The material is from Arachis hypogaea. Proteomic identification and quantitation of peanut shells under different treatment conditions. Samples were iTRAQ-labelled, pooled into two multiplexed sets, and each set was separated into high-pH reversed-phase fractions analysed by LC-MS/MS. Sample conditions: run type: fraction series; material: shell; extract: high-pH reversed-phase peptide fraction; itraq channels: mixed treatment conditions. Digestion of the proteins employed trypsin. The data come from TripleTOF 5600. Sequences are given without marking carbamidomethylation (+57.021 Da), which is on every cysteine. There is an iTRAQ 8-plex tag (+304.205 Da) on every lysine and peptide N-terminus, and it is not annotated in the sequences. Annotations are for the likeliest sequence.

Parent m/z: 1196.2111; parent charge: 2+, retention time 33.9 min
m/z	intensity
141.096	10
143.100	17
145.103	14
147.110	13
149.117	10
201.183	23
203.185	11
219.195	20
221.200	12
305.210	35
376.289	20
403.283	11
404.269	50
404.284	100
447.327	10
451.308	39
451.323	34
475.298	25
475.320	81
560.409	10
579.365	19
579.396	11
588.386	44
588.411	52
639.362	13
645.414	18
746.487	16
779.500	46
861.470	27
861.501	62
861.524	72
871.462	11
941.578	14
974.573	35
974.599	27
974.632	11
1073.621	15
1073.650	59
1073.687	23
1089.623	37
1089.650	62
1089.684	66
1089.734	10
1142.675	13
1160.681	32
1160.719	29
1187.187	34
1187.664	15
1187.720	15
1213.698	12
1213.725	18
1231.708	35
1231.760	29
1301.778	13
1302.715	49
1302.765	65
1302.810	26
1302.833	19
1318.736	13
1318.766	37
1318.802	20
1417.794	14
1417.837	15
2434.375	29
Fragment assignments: b1 at 404.28, b2 at 475.32, y5-NH3 at 861.52, b11 at 1302.77, b6 at 861.50, y7 at 1089.65, b8 at 1073.65, b3 at 588.41, y4 at 779.50, y10 at 1318.77, b7 at 974.57, b10 at 1231.71, y1 at 451.32, precursor-H2O²⁺ at 1187.19, b9 at 1160.68, y6-H2O at 974.60, a1 at 376.29, y2 at 579.37, b4 at 645.41, y9-H2O at 1213.73, y11 at 1417.84, b9-H2O at 1142.68, b10-H2O at 1213.70, a3 at 560.41, a2 at 447.33
Best hit: VALGTDIVSAAPNVSLQK
Confidence: 0.99
Runners-up: nothing close
Matched intensity: 53%
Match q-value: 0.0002
Residues the ladder does not order: T5-D6, P12-V14, S15-L16